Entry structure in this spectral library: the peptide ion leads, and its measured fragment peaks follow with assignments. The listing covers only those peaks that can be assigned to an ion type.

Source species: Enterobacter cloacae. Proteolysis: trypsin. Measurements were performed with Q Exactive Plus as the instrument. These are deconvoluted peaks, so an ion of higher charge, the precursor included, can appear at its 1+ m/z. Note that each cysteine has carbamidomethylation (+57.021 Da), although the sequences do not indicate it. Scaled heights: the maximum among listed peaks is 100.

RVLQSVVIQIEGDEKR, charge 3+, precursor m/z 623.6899
175.119;23% y1,
185.165;6% internal VL-CO,
213.160;5% internal VL,
242.151;11% internal LQ,
303.214;10% y2,
478.744;6% y8-H2O++,
566.343;18% b5-H2O,
584.355;20% b5,
604.307;34% y5,
655.428;12% a6,
665.412;11% b6-H2O,
683.422;68% b6,
715.336;12% y6-H2O,
733.349;60% y6,
754.497;14% a7,
782.491;100% b7,
846.433;68% y7,
867.578;8% a8,
895.574;36% b8,
956.482;5% y8-H2O,
957.469;38% y8-NH3,
974.495;85% y8,
1023.633;29% b9,
1087.579;30% y9,
1186.643;6% y10,
1869.071;13% parent
Probability correct: 0.99

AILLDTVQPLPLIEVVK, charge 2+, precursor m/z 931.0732
157.134;10% a2,
185.129;25% b2,
199.181;6% internal IL-CO,
211.144;4% internal PL,
227.176;6% internal IL,
298.213;38% b3,
312.155;4% internal LDT-H2O,
324.229;4% internal LPL,
330.166;5% internal LDT,
342.203;15% internal LLD,
411.298;6% b4,
421.283;3% internal PLPL,
443.252;4% internal LLDT,
453.272;9% internal PLIE,
474.294;9% y4,
526.326;5% b5,
534.369;4% internal PLPLI,
552.341;8% internal PLIEV,
587.376;5% y5,
609.363;7% b6-H2O,
627.371;8% b6,
651.415;4% internal PLIEVV,
663.409;8% internal PLPLIE,
708.435;9% b7-H2O,
797.515;32% y7,
1007.652;100% y9,
1117.705;9% y10-H2O,
1118.687;45% y10-NH3,
1135.714;18% y10,
1234.780;17% y11,
1335.836;14% y12,
1450.856;24% y13,
1563.949;6% y14
Probability correct: 0.99

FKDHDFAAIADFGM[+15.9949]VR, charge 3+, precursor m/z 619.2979
157.134;11% internal AI-CO,
175.119;13% y1,
185.129;8% internal AI,
187.071;3% internal AD,
253.094;3% internal DH,
274.189;3% y2,
322.146;3% b5++,
368.121;3% internal DHD,
414.248;13% y4-CH4SO,
478.246;24% y4,
561.317;29% y5-CH4SO,
625.316;34% y5,
643.284;7% b5,
676.343;35% y6-CH4SO,
740.341;43% y6,
747.379;46% y7-CH4SO,
793.370;3% y7-H2O,
811.375;47% y7,
833.397;8% a7,
860.468;6% y8-CH4SO,
861.390;32% b7,
904.433;21% a8,
914.425;6% b8-H2O,
924.460;5% y8,
925.450;3% y8 13C,
932.428;100% b8,
1017.518;7% a9,
1045.517;17% b9
Probability correct: 0.99

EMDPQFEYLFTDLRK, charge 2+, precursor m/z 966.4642
136.076;33% imm(Y),
198.124;13% internal PQ-CO,
226.119;71% internal PQ,
243.081;14% b2-H2O,
341.146;14% internal DPQ,
373.189;15% internal PQF,
416.299;64% y3,
502.230;24% internal PQFE,
632.376;31% y5,
770.397;14% y12-NH3++,
778.910;84% y12++,
779.425;89% y12++ 13C,
836.423;16% y13++,
892.532;34% y7,
1055.591;86% y8,
1184.633;96% y9,
1331.707;100% y10,
1459.760;23% y11,
1556.817;55% y12
Probability correct: 0.99

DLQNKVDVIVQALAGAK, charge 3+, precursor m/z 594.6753
129.103;14% y1-H2O,
147.113;12% y1,
200.103;5% internal QA,
201.124;32% a2,
218.150;5% y2,
228.135;17% internal VQ,
229.119;7% b2,
275.172;24% y3,
299.172;12% internal VQA,
313.186;7% internal QAL,
346.209;32% y4,
456.744;6% b8++,
457.244;6% internal NKVD,
459.294;22% y5,
471.223;6% b4,
530.332;62% y6,
599.315;6% b5,
641.365;44% y7-NH3,
658.389;84% y7,
680.376;6% b6-H2O,
698.386;12% b6,
757.459;100% y8,
813.412;83% b7,
870.547;14% y9,
884.484;7% a8,
895.460;11% b8-NH3,
912.481;90% b8,
1025.566;33% b9,
1535.892;10% y15-H2O
Probability correct: 0.99